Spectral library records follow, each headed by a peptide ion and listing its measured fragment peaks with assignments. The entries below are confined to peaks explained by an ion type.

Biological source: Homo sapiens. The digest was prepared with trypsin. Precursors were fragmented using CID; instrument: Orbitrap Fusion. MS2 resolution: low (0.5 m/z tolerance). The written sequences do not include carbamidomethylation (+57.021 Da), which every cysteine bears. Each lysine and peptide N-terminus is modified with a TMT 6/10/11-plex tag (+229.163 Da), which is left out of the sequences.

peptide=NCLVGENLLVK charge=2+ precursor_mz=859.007
mz 344.24 y 16 annotation b1
mz 376.23 y 55 annotation y1
mz 475.33 y 36 annotation y2
mz 504.30 y 33 annotation b2
mz 617.30 y 59 annotation b3
mz 716.40 y 70 annotation b4
mz 773.22 y 22 annotation b5
mz 815.54 y 57 annotation y5
mz 850.17 y 100 annotation p-18^2+
mz 902.27 y 34 annotation b6
mz 903.22 y 13 annotation b6 M+1
mz 926.40 y 38 annotation y6-18
mz 944.41 y 34 annotation y6
mz 1001.31 y 94 annotation y7
mz 1002.43 y 22 annotation y7 M+1
mz 1016.26 y 32 annotation b7
mz 1242.43 y 42 annotation b9
mz 1243.24 y 12 annotation b9 M+1
mz 1341.50 y 54 annotation b10
mz 1342.52 y 21 annotation b10 M+1
mz 1373.73 y 16 annotation y10
Conf.: confident, 99%